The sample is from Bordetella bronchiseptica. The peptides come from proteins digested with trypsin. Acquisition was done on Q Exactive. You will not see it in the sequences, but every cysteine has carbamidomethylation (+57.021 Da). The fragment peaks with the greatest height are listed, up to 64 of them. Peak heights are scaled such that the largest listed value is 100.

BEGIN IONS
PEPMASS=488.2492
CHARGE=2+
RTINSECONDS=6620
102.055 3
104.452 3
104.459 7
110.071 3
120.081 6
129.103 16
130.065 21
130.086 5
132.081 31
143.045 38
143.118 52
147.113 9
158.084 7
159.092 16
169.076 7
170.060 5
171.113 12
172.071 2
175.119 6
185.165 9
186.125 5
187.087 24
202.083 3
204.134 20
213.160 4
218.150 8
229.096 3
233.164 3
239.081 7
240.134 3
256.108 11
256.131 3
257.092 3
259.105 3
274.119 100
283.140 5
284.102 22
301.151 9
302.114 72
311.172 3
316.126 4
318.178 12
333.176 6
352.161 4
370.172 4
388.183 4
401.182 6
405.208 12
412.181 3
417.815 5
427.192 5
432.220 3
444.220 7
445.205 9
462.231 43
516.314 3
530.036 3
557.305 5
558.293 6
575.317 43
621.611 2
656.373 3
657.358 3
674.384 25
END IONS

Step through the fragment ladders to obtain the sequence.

The neutral mass calculated from the precursor m/z 488.2492 and charge 2+ is 974.484 Da.

y series | from C-terminus | start H2O + H+ (19.018):
y1 147.113: +128.095 = K
y2 204.134: +57.021 = G
y3 318.178: +114.044 = N
y4 405.208: +87.030 = S
y5 462.231: +57.023 = G
y6 575.317: +113.086 = L/I
y7 674.384: +99.067 = V
Remaining mass between the last y ion and MH+: 301.11 = possibly D + W (order not shown)

b-ion ladder, read starting at the N-terminus, from a single proton (1.007):
b2 302.114: +301.107 = possibly D + W (order not shown)
b3 401.182: +99.068 = V

Reading, N- to C-terminus: <301.107>VLGSNGK (unresolved stretches are given as masses). Leu and Ile weigh the same, so both are written L.

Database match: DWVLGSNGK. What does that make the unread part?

Gap 301.107 -> DW (301.106)
Peptide mass: 974.482 Da (calculated).

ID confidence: firm
Marked peaks:
147.113 → y1
204.134 → y2
318.178 → y3
405.208 → y4
462.231 → y5
575.317 → y6
674.384 → y7
302.114 → b2
401.182 → b3
129.103 → y1-H2O
130.086 → y1-NH3
186.125 → y2-H2O
301.151 → y3-NH3
388.183 → y4-NH3
444.220 → y5-H2O
445.205 → y5-NH3
557.305 → y6-H2O
558.293 → y6-NH3
656.373 → y7-H2O
657.358 → y7-NH3
284.102 → b2-H2O
274.119 → a2
143.118 → int(LG-CO)
171.113 → int(LG)
172.071 → int(NG)
185.165 → int(VL-CO)
202.083 → int(SN)
213.160 → int(VL)
259.105 → int(GSN)
316.126 → int(GSNG)
159.092 → W immonium